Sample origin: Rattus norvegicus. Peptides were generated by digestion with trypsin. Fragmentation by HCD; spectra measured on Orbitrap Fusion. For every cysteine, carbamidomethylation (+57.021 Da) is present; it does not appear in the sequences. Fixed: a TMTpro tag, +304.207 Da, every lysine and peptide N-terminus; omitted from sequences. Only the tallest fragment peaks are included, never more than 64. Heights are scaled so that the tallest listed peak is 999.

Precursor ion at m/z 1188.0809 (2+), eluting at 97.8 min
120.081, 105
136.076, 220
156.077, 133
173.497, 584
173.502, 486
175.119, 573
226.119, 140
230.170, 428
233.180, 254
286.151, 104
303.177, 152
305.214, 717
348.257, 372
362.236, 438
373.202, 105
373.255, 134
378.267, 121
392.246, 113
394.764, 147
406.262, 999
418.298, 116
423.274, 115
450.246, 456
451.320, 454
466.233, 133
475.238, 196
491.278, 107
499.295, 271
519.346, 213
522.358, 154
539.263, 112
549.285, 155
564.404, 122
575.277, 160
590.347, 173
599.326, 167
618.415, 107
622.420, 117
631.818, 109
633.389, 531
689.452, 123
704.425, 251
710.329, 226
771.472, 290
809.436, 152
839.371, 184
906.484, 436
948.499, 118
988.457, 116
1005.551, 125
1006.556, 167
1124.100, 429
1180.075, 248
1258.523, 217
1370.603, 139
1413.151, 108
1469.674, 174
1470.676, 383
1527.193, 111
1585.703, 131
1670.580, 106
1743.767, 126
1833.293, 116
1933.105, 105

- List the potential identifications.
  TLNASDVLSAMEEMEFQR (prob. 99%)

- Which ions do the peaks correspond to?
  imm(F)	120.081
y1	175.119
y2-NH3	286.151
y2	303.177
cleaved tag	305.214
a1	378.267
b1	406.262
y3	450.246
b2	519.346
b3	633.389
b4	704.425
y5	710.329
y6	839.371
b6	906.484
b7	1005.551
y11	1370.603
y12	1469.674

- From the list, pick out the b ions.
  b1, b2, b3, b4, b6 and b7.

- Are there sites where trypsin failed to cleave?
  No site was missed.

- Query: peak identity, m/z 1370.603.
  You are looking at y11 at m/z 1370.603, which corresponds to the last 11 residues (LSAMEEMEFQR), charge 1+.

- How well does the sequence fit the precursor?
  Computed m/z 1188.0807, giving +0.1 ppm error.